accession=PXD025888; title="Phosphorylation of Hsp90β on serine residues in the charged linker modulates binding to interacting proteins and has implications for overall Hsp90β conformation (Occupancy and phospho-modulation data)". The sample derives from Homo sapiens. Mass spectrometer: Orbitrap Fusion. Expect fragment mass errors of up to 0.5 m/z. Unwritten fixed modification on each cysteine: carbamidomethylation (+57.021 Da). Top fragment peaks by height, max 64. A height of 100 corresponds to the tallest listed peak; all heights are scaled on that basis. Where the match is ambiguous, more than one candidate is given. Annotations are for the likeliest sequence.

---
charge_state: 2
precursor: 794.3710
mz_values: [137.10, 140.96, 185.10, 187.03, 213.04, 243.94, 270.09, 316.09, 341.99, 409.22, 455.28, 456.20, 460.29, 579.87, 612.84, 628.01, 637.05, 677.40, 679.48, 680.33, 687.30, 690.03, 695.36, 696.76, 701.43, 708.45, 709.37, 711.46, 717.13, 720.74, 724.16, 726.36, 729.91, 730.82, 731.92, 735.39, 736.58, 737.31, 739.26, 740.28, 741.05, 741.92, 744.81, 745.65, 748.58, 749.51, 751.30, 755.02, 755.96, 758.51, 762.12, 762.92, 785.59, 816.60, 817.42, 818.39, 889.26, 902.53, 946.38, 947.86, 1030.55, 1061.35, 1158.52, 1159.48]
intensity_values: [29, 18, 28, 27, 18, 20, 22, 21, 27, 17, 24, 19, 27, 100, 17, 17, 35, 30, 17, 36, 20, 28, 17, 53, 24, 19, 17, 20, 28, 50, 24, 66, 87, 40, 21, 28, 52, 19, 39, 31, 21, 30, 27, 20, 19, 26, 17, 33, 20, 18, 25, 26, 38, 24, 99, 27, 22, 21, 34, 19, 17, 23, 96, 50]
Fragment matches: 185.10 y1+ | 455.28 y4+ | 817.42 y7+ | 409.22 y7++ | 946.38 y8+ | 1061.35 y9+ | 1158.52 y10+ | 579.87 y10++ | 637.05 y11++ | 701.43 y12++ | 187.03 b2+ | 316.09 b3+ | 785.59 p-H2O++ | 818.39 y7+ isotope | 1159.48 y10+ isotope
Potential peptides:
- DAENPDEPK[+8.0142]EGVNR[+10.0083] (prob. 0.99)
Modified residues: a heavy SILAC label on K9 and a heavy SILAC label on R14
Molecular formula: C51[13C]12H100N14[15N]6O27
Monoisotopic mass: 1586.7291 Da